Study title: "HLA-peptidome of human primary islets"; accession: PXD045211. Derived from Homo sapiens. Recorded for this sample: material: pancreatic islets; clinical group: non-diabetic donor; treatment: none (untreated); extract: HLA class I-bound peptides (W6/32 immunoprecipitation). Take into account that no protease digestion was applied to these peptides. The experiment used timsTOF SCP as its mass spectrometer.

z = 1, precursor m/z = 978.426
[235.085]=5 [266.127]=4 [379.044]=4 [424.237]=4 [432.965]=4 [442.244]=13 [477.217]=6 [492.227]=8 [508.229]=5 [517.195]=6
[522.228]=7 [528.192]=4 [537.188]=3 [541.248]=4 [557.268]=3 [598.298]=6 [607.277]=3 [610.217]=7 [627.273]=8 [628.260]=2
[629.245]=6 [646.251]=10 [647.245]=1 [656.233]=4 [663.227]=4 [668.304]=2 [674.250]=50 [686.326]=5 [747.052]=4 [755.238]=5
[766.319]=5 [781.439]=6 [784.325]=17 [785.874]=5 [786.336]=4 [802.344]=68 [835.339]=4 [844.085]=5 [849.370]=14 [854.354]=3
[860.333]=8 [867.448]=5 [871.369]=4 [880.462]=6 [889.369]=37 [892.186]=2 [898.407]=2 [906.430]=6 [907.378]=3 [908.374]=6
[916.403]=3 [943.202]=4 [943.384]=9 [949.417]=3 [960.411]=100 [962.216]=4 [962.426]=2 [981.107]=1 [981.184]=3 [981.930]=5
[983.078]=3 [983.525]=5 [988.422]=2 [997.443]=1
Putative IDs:
1. EYEDHKSA (99%)
Modifications: none; Molecular formula: C41H59N11O17; Calculated monoisotopic mass: 977.4090 Da; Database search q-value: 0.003; Measured neutral mass: 977.419 Da; Stretches of unproven order: none
Fragment assignments: 442.244 y4 | 557.268 y5 | 686.326 y6 | 849.370 y7 | 537.188 b4 | 674.250 b5 | 802.344 b6 | 889.369 b7 | 424.237 y4-H2O | 668.304 y6-H2O | 656.233 b5-H2O | 784.325 b6-H2O | 871.369 b7-H2O | 646.251 a5 | 960.411 p-H2O | 647.245 a5 13C